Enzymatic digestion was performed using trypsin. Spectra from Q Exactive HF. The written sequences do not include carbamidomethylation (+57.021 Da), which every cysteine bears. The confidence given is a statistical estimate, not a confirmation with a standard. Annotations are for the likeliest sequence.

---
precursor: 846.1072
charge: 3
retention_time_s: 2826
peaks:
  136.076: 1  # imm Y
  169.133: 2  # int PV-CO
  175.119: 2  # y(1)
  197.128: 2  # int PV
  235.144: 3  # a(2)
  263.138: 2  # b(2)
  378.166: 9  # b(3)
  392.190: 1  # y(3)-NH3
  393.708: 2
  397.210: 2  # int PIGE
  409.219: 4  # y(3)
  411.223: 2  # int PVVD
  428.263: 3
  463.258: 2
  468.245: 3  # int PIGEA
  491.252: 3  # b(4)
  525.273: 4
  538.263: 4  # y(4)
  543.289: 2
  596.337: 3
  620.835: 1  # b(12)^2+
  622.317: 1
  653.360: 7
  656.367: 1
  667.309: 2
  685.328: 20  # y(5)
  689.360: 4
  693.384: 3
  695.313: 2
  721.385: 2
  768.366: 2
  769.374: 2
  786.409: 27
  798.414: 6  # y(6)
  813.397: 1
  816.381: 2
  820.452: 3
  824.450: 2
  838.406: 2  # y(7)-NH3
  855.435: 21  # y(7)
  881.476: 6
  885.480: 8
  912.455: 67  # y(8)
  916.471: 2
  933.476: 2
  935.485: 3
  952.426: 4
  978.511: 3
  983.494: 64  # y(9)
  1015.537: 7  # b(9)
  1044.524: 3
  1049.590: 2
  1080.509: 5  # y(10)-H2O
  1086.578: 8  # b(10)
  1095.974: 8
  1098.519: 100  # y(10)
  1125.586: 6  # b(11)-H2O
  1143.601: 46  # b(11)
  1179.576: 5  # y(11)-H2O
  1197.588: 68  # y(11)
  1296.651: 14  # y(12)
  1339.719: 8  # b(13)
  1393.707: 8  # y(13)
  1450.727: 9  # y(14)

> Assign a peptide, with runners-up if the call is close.
VYDLKPIGEAGPVVDAGGIFEYAR (very strong)